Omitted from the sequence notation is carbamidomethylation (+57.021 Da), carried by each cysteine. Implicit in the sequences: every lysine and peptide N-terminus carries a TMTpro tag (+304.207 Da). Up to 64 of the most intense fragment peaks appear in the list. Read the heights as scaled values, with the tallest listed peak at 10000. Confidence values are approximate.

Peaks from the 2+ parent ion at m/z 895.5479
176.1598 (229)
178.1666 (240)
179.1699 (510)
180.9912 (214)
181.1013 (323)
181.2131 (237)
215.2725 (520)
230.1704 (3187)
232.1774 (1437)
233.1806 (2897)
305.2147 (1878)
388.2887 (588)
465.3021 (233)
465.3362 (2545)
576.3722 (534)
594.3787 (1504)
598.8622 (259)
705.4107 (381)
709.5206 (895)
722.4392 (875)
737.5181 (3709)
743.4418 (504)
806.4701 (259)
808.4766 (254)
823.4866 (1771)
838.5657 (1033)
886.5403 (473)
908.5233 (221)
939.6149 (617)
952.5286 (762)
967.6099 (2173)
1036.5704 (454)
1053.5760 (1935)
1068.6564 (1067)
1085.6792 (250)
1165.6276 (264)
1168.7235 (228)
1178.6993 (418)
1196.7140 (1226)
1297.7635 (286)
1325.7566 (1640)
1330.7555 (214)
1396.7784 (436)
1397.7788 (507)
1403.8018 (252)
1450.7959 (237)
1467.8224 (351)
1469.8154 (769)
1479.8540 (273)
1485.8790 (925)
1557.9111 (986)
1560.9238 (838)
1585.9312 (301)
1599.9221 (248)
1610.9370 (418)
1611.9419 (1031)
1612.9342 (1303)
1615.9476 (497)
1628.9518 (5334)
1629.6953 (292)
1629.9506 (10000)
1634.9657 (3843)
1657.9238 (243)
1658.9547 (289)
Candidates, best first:
#1 KTETQE[Methyl]K (90%)
Elemental formula: C60[13C]21H139N13[15N]6O24 | Calculated mass: 1789.0767 Da | Intensity explained: 32% | Bond coverage: 5 of 6 | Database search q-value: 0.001 | Measured neutral mass: 1789.081 Da | Residues the ladder does not order: E6-K7
Peak identities: 737.5181 b1 | 967.6099 b3 | 1053.5760 y6 | 305.2147 whole tag | 823.4866 y4 | 594.3787 y2 | 1196.7140 b5 | 1068.6564 b4 | 838.5657 b2 | 709.5206 a1 | 722.4392 y3 | 952.5286 y5 | 939.6149 a3 | 576.3722 y2-H2O | 886.5403 parent-H2O++ | 1178.6993 b5-H2O | 705.4107 y3-NH3 | 598.8622 b5++ | 1168.7235 a5

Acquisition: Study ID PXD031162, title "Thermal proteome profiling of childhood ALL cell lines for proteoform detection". Origin (species): Homo sapiens. Recorded for this sample: material: cells; health: childhood B cell precursor acute lymphoblastic leukemia; extract: soluble protein after heat treatment; fraction: 55. enzyme=trypsin. Instrument used: Q Exactive HF. Fragmentation used: HCD.